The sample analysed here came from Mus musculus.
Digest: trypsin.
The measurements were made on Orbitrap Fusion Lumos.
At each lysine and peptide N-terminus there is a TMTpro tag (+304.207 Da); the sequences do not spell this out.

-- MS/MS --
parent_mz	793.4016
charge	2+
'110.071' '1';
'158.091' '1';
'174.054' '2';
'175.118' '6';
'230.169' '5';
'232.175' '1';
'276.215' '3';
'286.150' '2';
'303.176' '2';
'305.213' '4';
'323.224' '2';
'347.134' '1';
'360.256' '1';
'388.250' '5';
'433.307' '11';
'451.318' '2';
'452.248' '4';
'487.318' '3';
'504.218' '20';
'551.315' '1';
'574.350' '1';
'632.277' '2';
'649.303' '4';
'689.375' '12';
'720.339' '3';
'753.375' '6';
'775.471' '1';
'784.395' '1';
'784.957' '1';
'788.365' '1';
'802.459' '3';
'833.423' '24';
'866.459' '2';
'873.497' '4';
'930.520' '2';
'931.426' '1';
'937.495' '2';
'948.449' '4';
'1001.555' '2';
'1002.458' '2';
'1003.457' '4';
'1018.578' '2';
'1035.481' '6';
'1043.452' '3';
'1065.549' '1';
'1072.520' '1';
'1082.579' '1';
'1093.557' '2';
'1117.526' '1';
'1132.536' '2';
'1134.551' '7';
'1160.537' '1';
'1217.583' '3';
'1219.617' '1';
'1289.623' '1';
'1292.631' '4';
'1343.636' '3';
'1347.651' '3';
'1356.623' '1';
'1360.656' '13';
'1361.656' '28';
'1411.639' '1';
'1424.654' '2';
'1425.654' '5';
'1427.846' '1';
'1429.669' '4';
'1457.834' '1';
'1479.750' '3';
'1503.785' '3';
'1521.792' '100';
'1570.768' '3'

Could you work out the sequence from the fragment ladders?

The neutral mass calculated from the precursor m/z 793.4016 and charge 2+ is 1584.789 Da.

y series, read from the C-terminus, beginning at water plus a proton (19.018):
y1 175.118: +156.100 = R
y2 303.176: +128.058 = Q
y? 649.303: +346.127 = residues left unassigned
y? 720.339: +71.036 = A
y? 833.423: +113.084 = L/I
y? 948.449: +115.026 = D
y? 1035.481: +87.032 = S
y? 1134.551: +99.070 = V
Between the last y ion and the whole peptide (MH+): 451.24 = M(+15.99) with the terminal +304.21

For the b series, read from the N-terminus and start from a proton (1.007):
b1 452.248: +451.241 = M(+15.99) with the terminal +304.21
b2 551.315: +99.067 = V
b4 753.375: +202.060 = a mass that would fit A + M, or C + V, or D + S
b5 866.459: +113.084 = L/I
b6 937.495: +71.036 = A
b? 1065.549: +128.054 = a mass that would fit Q, or A + G
What is left from the last b ion to MH+ less water: 502.24 = residues left unassigned

The complement of y 303.176 lies 218.08 from b 1065.549: a mass that would fit A + M(+15.99), or M + S

The steps fix M(+15.99)VSDLA{128.054}{218.08}QR, where a mass stands for residues that they leave open. Read L as L or I.

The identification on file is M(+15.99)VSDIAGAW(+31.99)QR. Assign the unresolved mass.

GA accounts for the 128.054 gap (calc. 128.059).
W(+31.99) accounts for the 218.08 gap (calc. 218.069).
The whole peptide comes to 1584.789 Da, against 1584.789 measured.

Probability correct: 90%
Interpreted peaks:
| m/z | ion |
|---|---|
| 158.09 | y1-NH3+ |
| 175.12 | y1+ |
| 286.15 | y2-NH3+ |
| 303.18 | y2+ |
| 305.21 | cleaved tag |
| 347.13 | int(GAW(+31.99)) |
| 452.25 | b1+ |
| 487.32 | b2-CH4SO+ |
| 504.22 | y3-NH3+ |
| 551.32 | b2+ |
| 574.35 | b3-CH4SO+ |
| 632.28 | y5-NH3+ |
| 649.30 | y5+ |
| 689.38 | b4-CH4SO+ |
| 720.34 | y6+ |
| 753.38 | b4+ |
| 784.40 | precursor-H2O++ |
| 802.46 | b5-CH4SO+ |
| 833.42 | y7+ |
| 866.46 | b5+ |
| 873.50 | b6-CH4SO+ |
| 930.52 | b7-CH4SO+ |
| 931.43 | y8-NH3+ |
| 937.50 | b6+ |
| 948.45 | y8+ |
| 1001.56 | b8-CH4SO+ |
| 1035.48 | y9+ |
| 1065.55 | b8+ |
| 1117.53 | y10-NH3+ |
| 1134.55 | y10+ |
| 1219.62 | b9-CH4SO+ |